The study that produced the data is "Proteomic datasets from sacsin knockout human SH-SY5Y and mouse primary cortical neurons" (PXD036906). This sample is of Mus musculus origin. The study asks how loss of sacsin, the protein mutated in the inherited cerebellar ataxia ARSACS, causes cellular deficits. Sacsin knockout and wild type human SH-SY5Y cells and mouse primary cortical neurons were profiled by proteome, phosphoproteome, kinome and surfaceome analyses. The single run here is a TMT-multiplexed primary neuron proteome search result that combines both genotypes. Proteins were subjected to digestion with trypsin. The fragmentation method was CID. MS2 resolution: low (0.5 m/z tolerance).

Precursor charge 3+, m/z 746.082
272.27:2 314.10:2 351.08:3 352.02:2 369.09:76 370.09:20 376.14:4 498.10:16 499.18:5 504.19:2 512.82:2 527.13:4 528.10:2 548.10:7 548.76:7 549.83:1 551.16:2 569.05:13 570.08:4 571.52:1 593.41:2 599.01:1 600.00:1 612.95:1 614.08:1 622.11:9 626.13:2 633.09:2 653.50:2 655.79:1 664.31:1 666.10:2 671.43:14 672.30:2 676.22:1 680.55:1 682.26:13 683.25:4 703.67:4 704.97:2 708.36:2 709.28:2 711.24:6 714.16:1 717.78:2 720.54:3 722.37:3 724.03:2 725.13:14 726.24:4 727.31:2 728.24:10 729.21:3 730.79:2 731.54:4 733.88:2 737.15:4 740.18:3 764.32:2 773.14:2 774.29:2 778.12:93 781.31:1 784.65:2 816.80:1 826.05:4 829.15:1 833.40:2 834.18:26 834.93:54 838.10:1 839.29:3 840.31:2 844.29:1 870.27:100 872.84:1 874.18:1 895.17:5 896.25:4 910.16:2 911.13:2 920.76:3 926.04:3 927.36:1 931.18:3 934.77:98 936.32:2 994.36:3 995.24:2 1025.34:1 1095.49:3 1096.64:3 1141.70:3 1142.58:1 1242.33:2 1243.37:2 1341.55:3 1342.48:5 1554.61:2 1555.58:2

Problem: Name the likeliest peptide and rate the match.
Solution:
1. [TMT6plex]-YGYLLANAFVNVLAEPPR, 99%

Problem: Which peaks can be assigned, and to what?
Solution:
ion	m/z
y3-H2O	351.08
y3	369.09
y3 13C	370.09
y4	498.10
y4 13C	499.18
y5-H2O	551.16
y5	569.05
y5 13C	570.08
b9²⁺	622.11
b10²⁺	671.43
y6	682.26
y6 13C	683.25
b11²⁺	728.24
y7-NH3	764.32
b12²⁺	778.12
b13²⁺	834.93
b5	839.29
b5 13C	840.31
b14²⁺	870.27
b15²⁺	934.77
y9	994.36
y9 13C	995.24
b8	1095.49
b8 13C	1096.64
b10	1341.55